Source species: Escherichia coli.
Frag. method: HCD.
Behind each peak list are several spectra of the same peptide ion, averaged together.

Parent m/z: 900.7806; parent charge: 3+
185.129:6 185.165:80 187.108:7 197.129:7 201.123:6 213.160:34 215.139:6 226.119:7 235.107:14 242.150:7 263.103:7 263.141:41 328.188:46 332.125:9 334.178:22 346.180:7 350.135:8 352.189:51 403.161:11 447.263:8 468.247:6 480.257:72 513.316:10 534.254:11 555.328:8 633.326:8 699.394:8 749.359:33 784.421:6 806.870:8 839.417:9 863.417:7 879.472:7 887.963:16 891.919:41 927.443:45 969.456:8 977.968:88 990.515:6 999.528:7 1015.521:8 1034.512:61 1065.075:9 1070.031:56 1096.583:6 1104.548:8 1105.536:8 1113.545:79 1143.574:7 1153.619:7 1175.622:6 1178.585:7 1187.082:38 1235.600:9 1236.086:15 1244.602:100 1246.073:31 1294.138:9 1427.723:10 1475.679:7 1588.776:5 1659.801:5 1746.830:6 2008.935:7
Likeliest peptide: LVDFSALTAGLDMSRFHLMDFGTR [0.99]
Formula: C120H186N32O35S2
Bond coverage: 14 of 23
Protein match: Nicotinate phosphoribosyltransferase (pncB, P18133)
Protein positions: 154-177
Species: Escherichia coli
Stretches of unproven order: M13-H17, L18-D20, F21-R24
Fragment assignments: 185.129 = int AL, 185.165 = a2, 197.129 = int LT-H2O, 213.160 = b2, 215.139 = int LT, 235.107 = int FS, 242.150 = int AGL, 263.103 = int DF, 328.188 = b3, 332.125 = int DFS-H2O, 350.135 = int DFS, 480.257 = y4, 633.326 = b6, 749.359 = y12 2+, 806.870 = y13 2+, 839.417 = y7, 863.417 = y14 2+, 891.919 = y15 2+, 927.443 = y16 2+, 969.456 = y17-NH3 2+, 977.968 = y17 2+, 1034.512 = y18 2+, 1070.031 = y19 2+, 1104.548 = y20-H2O 2+, 1105.536 = y9-H2O, 1113.545 = y20 2+, 1187.082 = y21 2+, 1235.600 = y22-H2O 2+, 1236.086 = y22-NH3 2+, 1244.602 = y22 2+, 1294.138 = y23 2+